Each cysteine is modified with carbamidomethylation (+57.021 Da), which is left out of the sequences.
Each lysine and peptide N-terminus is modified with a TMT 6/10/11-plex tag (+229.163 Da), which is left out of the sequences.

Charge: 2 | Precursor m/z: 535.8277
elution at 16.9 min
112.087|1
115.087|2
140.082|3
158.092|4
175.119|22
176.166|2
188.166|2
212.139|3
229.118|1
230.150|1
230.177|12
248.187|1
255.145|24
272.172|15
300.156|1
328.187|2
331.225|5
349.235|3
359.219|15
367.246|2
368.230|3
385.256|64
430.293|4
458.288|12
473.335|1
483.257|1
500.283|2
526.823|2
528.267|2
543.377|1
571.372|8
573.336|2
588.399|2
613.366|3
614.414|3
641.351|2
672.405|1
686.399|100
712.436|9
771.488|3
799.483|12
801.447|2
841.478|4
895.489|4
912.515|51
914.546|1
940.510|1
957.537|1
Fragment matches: y1 +R = 175.119 | y2 +P = 272.172 | y3 +I = 385.256 | y4 +D = 500.283 | y5 +L = 613.366 | y6 +V = 712.436 | b1 +E = 359.219 | b2 +V = 458.288 | b3 +L = 571.372 | b4 +D = 686.399 | b5 +I = 799.483 | y1-NH3 = 158.092 | y2-NH3 = 255.145 | y3-H2O = 367.246 | y3-NH3 = 368.230 | y4-NH3 = 483.257 | a2 = 430.293 | a3 = 543.377 | prec-H2O^2+ = 526.823 | int. LD = 229.118 | int. VLD = 328.187 | imm R-NH3 = 112.087
Top hit: EVLDIPR (confidence 99%)
Molecular formula: C45[13C]4H84N11[15N]O14; Calculated mass: 1069.6334 Da; Backbone bonds with an ion: 6 of 6; Protein match: Glycerol kinase (glpK, P0A6F4); Protein positions: 206-212; Specificity: one end was not made by the enzyme; Order taken from the database: none

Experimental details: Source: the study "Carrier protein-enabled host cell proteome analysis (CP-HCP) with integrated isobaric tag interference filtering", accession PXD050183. The sample was prepared from Escherichia coli. DH5-alpha E. coli grown in LB, lysed, trypsin-digested, TMT-labelled and multiplexed with varying carrier proteome and BSA; analysed on Orbitrap Fusion by data-dependent MS2 or SPS-MS3 with real-time search. Experimental condition: strain: DH5-alpha; material: cell lysate digest; medium: LB broth. Digested with trypsin. How were the spectra acquired? On Orbitrap Fusion, using HCD.